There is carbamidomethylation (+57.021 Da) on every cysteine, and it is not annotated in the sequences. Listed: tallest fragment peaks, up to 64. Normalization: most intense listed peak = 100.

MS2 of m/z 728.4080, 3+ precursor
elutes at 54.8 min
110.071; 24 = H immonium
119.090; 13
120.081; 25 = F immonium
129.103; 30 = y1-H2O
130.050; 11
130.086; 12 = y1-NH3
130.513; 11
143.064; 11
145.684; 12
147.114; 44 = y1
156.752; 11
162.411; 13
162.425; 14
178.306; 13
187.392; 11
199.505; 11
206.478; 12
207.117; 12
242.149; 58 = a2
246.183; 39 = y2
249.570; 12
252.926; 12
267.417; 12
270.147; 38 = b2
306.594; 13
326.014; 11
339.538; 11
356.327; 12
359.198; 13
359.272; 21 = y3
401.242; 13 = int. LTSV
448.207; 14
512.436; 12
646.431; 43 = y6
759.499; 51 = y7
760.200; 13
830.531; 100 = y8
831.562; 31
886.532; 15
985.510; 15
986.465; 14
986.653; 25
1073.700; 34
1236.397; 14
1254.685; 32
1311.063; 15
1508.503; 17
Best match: [Acetyl]-NLFHRAISESGVALTSVLVK
Probability correct: 90%
Alternatives: none found
Modified residues: acetylation on the N-terminus
Formula: C98H163N27O29
Calculated monoisotopic mass: 2182.2110 Da
Share of listed intensity explained: 50%
Bonds covered: 7 of 19
Neutral mass: 2182.202 Da

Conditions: The sample comes from Homo sapiens. Enzyme: trypsin. The data were collected using HCD fragmentation.